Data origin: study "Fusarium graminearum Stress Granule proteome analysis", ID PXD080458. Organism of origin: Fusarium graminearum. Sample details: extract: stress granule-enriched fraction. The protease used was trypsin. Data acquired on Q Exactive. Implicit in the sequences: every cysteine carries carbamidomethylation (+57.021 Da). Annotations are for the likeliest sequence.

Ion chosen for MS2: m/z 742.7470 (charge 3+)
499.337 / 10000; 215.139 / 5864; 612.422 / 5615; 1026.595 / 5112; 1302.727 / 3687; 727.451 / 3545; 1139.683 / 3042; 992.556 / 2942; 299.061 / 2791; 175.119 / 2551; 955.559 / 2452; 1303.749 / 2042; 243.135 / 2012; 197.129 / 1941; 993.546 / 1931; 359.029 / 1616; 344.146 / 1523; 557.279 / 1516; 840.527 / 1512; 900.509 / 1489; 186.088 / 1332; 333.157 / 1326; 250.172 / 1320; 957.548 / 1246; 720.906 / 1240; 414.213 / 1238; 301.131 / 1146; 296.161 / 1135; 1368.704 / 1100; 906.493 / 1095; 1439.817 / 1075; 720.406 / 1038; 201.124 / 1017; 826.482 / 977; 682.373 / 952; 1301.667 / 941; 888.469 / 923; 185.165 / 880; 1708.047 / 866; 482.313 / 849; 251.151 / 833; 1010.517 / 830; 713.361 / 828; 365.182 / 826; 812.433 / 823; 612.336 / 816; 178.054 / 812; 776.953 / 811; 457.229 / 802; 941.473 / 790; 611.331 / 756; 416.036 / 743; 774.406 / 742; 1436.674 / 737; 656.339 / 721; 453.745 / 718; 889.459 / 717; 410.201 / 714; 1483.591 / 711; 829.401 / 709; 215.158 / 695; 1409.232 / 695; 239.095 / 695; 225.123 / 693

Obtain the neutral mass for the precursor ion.
Neutral mass: 2225.219 Da; formula: (m/z − 1.00728) × 3.

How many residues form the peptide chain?
It contains 19 residues.

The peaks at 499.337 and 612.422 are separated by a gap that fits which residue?
The residue matching the gap of 113.085 is leucine or isoleucine (L/I), residue mass 113.084.

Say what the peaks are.
y(1) +R = 175.119 | y(4) +PVK = 499.337 | y(4)^2+ = 250.172 | y(5) +I = 612.422 | y(6) +D = 727.451 | y(7) +L = 840.527 | y(8) +D = 955.559 | y(9) +A = 1026.595 | y(10) +I = 1139.683 | y(12) +HY = 1439.817 | y(12)^2+ = 720.406 | y(13)^2+ +L = 776.953 | y(14)^2+ +V = 826.482 | y(17)^2+ +ANF = 992.556 | b(2) +EL = 243.135 | y(4)-NH3 = 482.313 | b(2)-H2O = 225.123 | b(3)-H2O = 296.161 | b(4)-H2O = 410.201 | b(5)-H2O = 557.279 | b(6)-H2O = 656.339 | b(8)-H2O = 906.493 | b(8)-H2O^2+ = 453.745 | b(12)-H2O = 1368.704 | a(2) = 215.139 | int AN = 186.088 | int PV = 197.129 | int LH = 251.151 | int HY = 301.131 | int ANF = 333.157 | int DLD = 344.146 | int LHY = 414.213 | int DLDI = 457.229 | y(12)^2+ isotope = 720.906

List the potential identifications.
{"ELANFVLHYIADLDIPVKR": "confident, 99%"}

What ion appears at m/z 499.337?
m/z 499.337 is assigned as y(4), that is, the last 4 residues (PVKR), charge 1+.

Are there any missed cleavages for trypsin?
Yes, 1: after K18.